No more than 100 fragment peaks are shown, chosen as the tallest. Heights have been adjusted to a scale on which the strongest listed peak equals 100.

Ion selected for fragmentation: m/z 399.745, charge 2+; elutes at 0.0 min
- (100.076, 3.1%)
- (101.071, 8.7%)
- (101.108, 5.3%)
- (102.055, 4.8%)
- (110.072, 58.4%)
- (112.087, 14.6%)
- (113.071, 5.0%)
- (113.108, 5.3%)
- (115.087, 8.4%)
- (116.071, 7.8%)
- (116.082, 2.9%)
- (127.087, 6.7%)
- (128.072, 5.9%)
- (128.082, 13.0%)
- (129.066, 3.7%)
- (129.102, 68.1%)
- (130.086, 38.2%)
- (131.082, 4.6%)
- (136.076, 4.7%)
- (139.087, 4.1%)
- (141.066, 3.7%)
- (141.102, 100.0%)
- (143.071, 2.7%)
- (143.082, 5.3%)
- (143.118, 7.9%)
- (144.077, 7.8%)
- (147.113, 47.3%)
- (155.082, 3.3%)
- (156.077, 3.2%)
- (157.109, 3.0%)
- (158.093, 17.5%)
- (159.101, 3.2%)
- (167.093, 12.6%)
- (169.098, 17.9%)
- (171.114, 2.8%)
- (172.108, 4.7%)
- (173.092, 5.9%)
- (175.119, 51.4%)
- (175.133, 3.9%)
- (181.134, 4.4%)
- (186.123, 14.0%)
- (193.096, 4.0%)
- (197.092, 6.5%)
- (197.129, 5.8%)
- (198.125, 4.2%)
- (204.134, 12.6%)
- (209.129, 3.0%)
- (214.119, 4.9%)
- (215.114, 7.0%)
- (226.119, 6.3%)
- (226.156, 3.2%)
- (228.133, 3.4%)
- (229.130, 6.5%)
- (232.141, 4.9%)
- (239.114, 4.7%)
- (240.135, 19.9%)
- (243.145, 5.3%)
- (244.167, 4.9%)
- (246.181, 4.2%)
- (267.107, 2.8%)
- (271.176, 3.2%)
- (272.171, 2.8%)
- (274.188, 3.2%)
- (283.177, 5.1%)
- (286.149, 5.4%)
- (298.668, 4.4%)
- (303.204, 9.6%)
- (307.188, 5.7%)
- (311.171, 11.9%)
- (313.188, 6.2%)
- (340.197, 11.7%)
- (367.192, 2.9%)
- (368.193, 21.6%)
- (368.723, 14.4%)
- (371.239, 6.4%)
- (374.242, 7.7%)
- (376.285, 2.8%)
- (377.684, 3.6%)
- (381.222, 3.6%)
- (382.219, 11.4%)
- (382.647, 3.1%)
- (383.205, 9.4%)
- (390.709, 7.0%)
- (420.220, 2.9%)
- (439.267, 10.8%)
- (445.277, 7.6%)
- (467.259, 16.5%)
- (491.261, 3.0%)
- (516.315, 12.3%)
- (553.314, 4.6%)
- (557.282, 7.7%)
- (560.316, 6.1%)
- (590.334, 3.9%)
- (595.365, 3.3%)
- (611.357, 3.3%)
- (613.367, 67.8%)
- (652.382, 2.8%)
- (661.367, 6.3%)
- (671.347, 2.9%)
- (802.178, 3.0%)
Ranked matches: {"(cam)-KPAAAGVK": "80%", "K(cam)PAAAGVK": "10%"}
The fragments leave the site open.
Protein match: Histone H1.5 (H1-5, P16401) | Residues: 161-168 | Species: Homo sapiens | Neutral mass: 797.475 Da
Peak identities, assuming the first: 147.113 (y1), 246.181 (y2), 303.204 (y3), 374.242 (y4), 445.277 (y5), 516.315 (y6), 613.367 (y7), 307.188 (y7++), 186.123 (b1), 283.177 (b2), 553.314 (b6), 652.382 (b7), 129.102 (y1-H2O), 130.086 (y1-NH3), 240.135 (b5-NH3++), 214.119 (internal AAA), 228.133 (internal AGV), 311.171 (internal PAAA), 368.193 (internal PAAAG), 467.259 (internal PAAAGV), 101.108 (imm(K))

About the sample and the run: The peptides result from digestion with trypsin. Tandem mass spectra were obtained on Q Exactive HF by means of HCD fragmentation.